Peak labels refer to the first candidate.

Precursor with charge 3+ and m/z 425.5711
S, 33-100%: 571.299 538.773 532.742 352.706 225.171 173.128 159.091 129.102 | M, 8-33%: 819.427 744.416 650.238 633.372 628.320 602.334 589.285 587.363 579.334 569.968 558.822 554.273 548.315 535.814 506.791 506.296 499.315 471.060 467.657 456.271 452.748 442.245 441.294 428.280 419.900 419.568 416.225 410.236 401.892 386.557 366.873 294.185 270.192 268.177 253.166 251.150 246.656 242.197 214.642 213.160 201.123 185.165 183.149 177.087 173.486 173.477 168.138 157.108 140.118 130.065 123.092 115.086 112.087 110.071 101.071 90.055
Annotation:
90.055  y1
112.087  imm. R-NH3
159.091  imm. W
177.087  y2
242.197  a2
253.166  b2-NH3
270.192  b2
352.706  y7²⁺
419.568  parent-H2O³⁺
419.900  parent-H2O³⁺ 13C
428.280  a3
441.294  int(GVRK)
442.245  b7²⁺
456.271  b3
506.296  b8²⁺
548.315  y5
554.273  b4-NH3
571.299  b4
628.320  b5
819.427  y8
Assignment: RIWDGVRKSSA [high]
Modified residues: none
Bonds covered: 9 of 10
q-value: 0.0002
Protein match: Nonsense-mediated mRNA decay factor SMG9 (SMG9, Q9H0W8)
Location: 501-511
Protein's organism: Homo sapiens
Observed mass: 1273.691 Da
Order not fixed by the main ion series: R1-I2

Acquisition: Organism: Homo sapiens. Conditions of this sample: run type: fraction series; strain: SK-N-MC expressing HLA-A*02:01; material: cells; health: Ewing sarcoma; treatment: interferon gamma; dose: 100 IU/mL; time: 24 h; extract: HLA class I peptides (bb7.2 immunoprecipitation); fraction: 3. The peptides were analyzed without enzymatic digestion. Fragmentation was carried out by HCD, with Orbitrap Fusion as the instrument.